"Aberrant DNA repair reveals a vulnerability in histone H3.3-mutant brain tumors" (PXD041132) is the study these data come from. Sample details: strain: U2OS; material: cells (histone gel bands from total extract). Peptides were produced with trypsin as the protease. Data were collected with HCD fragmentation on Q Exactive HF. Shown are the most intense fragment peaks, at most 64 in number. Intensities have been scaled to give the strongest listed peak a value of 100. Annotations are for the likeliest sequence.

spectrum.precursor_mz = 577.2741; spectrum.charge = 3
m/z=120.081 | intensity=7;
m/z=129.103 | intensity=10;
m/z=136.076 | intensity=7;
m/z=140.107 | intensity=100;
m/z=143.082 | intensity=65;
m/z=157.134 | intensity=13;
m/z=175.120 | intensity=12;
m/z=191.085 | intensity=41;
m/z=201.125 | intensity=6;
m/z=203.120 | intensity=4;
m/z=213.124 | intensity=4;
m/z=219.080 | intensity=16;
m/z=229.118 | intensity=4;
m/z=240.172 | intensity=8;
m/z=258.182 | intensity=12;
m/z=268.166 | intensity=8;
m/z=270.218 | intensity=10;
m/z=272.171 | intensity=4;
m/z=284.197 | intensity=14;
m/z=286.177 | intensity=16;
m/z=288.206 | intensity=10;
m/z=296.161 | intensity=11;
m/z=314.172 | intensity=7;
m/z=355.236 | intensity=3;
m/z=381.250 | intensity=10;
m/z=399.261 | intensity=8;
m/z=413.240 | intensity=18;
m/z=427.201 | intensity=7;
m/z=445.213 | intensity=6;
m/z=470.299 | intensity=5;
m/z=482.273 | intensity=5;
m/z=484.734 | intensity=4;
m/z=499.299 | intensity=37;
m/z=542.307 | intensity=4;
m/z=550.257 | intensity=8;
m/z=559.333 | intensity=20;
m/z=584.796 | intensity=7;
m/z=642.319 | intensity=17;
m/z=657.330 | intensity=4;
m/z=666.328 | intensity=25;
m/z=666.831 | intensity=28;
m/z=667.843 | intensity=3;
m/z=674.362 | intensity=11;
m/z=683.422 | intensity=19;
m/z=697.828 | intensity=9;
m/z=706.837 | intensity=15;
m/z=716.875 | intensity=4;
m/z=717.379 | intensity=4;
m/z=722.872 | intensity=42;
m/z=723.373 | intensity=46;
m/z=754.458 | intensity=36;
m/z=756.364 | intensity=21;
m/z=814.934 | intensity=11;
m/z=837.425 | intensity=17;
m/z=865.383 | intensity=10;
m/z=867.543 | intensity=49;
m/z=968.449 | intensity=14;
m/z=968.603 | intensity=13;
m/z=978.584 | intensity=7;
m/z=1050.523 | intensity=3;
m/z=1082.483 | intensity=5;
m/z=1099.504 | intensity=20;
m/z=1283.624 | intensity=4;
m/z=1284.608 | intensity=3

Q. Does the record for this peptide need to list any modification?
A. Yes. Reportable: propionylation on K5.

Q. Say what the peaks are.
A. 559.333 is y4, 674.362 is y5 +D, 837.425 is y6 +Y, 484.734 is y7 2+ +M, 1099.504 is y8 +M, 550.257 is y8 2+, 1283.624 is y9 +K[Propionyl], 642.319 is y9 2+, 706.837 is y10 2+ +E, 756.364 is y11 2+ +V, 219.080 is b2 +SM, 129.103 is y1-H2O, 542.307 is y4-NH3, 657.330 is y5-NH3, 1082.483 is y8-NH3, 697.828 is y10-H2O 2+, 191.085 is a2, 413.240 is internal VEK[Propionyl], 427.201 is internal EK[Propionyl]M-H2O, 445.213 is internal EK[Propionyl]M, 136.076 is Y immonium

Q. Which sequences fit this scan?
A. SMVEK[Propionyl]MMYDQRQK (good)

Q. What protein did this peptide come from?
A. Nuclear migration protein nudC (NUDC, Q9Y266), residues 285 to 297.

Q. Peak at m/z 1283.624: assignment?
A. m/z 1283.624 is due to y9, that is, the last 9 residues (KMMYDQRQK), charge 1+.

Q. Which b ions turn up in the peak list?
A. b2.